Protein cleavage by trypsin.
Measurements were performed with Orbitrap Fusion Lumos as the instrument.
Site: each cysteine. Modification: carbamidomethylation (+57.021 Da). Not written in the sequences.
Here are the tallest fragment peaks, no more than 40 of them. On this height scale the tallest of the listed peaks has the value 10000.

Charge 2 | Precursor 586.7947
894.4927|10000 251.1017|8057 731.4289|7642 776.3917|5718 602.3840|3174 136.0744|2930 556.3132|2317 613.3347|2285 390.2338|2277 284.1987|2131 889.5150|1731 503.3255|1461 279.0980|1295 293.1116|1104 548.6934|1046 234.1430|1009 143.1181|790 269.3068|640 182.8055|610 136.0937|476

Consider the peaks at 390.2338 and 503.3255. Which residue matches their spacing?
Observed 113.0917, residue mass 113.0841, matched to leucine or isoleucine (L/I).

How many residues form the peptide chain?
Peptide length = 10 residues.

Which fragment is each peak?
{"234.14": "y2", "390.23": "y4", "503.33": "y5", "602.38": "y6", "731.43": "y7", "894.49": "y8", "279.10": "b2", "251.10": "a2", "293.11": "internal-YE", "136.07": "imm. Y"}

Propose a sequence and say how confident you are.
{"DYYEVLGVSK": "99%"}

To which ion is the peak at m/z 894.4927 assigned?
m/z: 894.4927 | Ion: y8 | Description: the last 8 residues (YEVLGVSK), charge 1+

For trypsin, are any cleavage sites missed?
Missed cleavages: none.

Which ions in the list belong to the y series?
y2, y4, y5, y6, y7 and y8.